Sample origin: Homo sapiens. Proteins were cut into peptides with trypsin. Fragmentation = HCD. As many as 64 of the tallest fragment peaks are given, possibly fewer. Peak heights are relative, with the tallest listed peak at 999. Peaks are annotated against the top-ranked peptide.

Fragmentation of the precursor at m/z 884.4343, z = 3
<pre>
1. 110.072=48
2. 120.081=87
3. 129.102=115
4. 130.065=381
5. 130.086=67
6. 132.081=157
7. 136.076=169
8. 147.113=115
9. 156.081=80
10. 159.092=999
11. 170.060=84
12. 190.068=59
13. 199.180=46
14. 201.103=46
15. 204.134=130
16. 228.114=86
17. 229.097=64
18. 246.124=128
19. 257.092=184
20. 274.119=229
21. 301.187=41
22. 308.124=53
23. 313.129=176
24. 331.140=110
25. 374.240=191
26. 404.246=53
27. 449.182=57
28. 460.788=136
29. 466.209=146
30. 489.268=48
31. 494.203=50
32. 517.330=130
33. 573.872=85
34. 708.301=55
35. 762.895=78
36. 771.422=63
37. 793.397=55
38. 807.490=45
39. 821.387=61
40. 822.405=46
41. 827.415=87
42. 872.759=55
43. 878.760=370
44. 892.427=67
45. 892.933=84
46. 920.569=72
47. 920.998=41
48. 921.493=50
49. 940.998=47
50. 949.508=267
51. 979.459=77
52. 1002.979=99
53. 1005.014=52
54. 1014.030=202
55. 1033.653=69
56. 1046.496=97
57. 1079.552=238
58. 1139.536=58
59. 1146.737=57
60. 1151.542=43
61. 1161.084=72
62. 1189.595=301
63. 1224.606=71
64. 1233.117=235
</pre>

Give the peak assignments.
129.102 [y(1)-H2O], 130.086 [y(1)-NH3], 136.076 [Imm-Y], 147.113 [y(1)], 159.092 [Imm-W], 204.134 [y(2)], 246.124 [a(2)], 274.119 [b(2)], 308.124 [int(SGY)], 313.129 [b(3)-H2O], 331.140 [b(3)], 374.240 [y(4)], 466.209 [a(4)], 489.268 [y(5)], 494.203 [b(4)], 771.422 [y(15) 2+], 793.397 [y(23) 3+], 822.405 [y(24) 3+], 878.760 [parent-NH3 3+], 920.998 [y(18) 2+], 921.493 [y(18) 2+ iso1], 940.998 [y(19)-NH3 2+], 949.508 [y(19) 2+], 1014.030 [y(20) 2+], 1079.552 [y(21) 2+], 1139.536 [b(21) 2+], 1161.084 [y(22) 2+], 1189.595 [y(23) 2+], 1233.117 [y(24) 2+]

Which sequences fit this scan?
WSGYMEGAVEAGERAAREVLN[Deamidated]GLGK (confident)